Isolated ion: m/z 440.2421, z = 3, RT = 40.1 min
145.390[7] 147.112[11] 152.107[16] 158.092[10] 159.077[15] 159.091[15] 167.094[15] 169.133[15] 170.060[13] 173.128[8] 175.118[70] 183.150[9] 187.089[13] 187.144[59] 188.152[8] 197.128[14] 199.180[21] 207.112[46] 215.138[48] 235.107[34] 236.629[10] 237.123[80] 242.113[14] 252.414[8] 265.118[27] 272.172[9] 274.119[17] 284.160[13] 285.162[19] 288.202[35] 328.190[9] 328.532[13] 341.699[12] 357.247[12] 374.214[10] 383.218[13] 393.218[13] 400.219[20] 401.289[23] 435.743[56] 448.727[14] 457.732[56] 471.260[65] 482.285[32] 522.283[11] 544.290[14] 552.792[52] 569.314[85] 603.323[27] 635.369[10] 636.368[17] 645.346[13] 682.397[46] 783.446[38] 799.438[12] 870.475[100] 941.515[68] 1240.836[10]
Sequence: LTYASTLSH(+57.02)LR, probability 90%
PTMs: carbamidomethylation on H9
Elemental formula: C58H95N17O18
Monoisotopic mass: 1317.7041 Da
Order not shown by the fragments: none
Labelled peaks: {"158.09": "y1-NH3", "159.08": "int. AS", "175.12": "y1", "187.14": "a2", "197.13": "b2-H2O", "207.11": "int. YA-CO", "215.14": "b2", "235.11": "int. YA", "237.12": "int. TY-CO", "265.12": "int. TY", "285.16": "y4++", "288.20": "y2", "341.70": "y5++", "383.22": "y6-H2O++", "435.74": "y7++", "471.26": "y8++", "482.29": "y3", "552.79": "y9++", "569.31": "y4", "603.32": "y10++", "682.40": "y5", "783.45": "y6", "870.48": "y7", "941.52": "y8"}

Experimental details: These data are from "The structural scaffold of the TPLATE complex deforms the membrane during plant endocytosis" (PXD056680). The sample was taken from Arabidopsis thaliana. Proteolysis was carried out with trypsin.